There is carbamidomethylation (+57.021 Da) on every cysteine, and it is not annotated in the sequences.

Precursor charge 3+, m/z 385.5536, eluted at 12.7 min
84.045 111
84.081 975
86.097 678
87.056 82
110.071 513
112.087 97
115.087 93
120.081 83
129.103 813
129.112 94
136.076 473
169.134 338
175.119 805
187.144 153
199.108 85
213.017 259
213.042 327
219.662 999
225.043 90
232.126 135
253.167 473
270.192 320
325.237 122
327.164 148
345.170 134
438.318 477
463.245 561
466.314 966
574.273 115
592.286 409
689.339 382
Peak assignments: 175.119 (y1 +R), 463.245 (y3 +CK), 232.126 (y3++), 592.286 (y4 +E), 689.339 (y5 +P), 345.170 (y5++), 270.192 (b2 +IR), 466.314 (b4 +PV), 574.273 (y4-H2O), 253.167 (b2-NH3), 438.318 (a4), 84.045 (Imm-E-H2O), 84.081 (Imm-K-NH3), 86.097 (Imm-L/I), 112.087 (Imm-R-NH3), 129.112 (Imm-R)
Best hit: IRPVPECKR
Certainty: 99%
Chemical formula: C49H87N17O13S
Share of listed intensity explained: 60%
Bonds covered: 5 of 8
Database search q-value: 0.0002
Source protein: Alkylglycerone-phosphate synthase (DPMN_078124, A0A9D4BQ83)
Position in protein: 322-330
Precursor neutral mass: 1153.639 Da

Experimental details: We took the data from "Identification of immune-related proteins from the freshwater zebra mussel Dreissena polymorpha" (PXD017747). Sample organism: Dreissena polymorpha. Protease: trypsin. Mass spectrometer: Q Exactive HF.